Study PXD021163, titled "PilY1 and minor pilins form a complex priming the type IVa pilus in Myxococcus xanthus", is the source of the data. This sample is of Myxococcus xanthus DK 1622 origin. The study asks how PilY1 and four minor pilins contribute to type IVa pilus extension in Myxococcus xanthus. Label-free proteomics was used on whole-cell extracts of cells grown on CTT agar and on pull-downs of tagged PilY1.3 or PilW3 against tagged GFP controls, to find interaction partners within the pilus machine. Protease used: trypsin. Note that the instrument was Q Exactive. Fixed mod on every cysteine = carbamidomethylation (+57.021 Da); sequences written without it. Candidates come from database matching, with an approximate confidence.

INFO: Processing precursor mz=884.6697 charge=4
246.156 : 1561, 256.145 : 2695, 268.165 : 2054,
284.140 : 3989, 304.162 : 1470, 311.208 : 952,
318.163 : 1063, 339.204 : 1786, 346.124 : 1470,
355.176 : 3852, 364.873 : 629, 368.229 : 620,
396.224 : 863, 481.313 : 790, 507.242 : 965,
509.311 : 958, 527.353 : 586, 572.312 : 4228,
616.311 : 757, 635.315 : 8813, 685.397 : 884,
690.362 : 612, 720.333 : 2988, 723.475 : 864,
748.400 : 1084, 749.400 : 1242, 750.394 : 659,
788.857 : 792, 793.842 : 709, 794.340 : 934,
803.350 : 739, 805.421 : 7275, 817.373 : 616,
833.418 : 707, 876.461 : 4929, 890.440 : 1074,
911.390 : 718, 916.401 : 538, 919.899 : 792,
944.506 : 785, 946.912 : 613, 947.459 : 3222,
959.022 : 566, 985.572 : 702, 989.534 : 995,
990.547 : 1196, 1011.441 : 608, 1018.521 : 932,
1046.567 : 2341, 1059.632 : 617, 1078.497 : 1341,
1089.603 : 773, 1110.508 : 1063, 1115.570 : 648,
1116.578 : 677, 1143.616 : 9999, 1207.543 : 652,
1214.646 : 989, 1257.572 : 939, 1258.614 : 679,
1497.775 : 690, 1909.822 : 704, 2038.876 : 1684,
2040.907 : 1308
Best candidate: TEDLEGTQHVFMDTYAAEPWAPGLAGLPYEAR
How sure: 0.99
Next best: -
Mods: none; Share of listed intensity explained: 70%; Source protein: Lipoprotein (MXAN_2792, Q1D8L4); Protein positions: 325-356; Measured neutral mass: 3534.650 Da
Peak labels:
ion	m/z
y2	246.16
y5	635.32
y5++	318.16
y6	748.40
y7	805.42
y8	876.46
y9	989.53
y10	1046.57
y11	1143.62
y11++	572.31
y12	1214.65
y14	1497.78
y14++	749.40
b3	346.12
b9	1011.44
b10	1110.51
b11	1257.57
b16++	919.90
b17	1909.82
b18	2038.88
b14-H2O++	793.84
b14-NH3++	794.34
b16-NH3++	911.39
b17-NH3++	946.91
internal PW-CO	256.15
internal PGL	268.17
internal PW	284.14
internal APGL	339.20
internal PWA	355.18
internal PGLAG	396.22
internal PGLAGL	509.31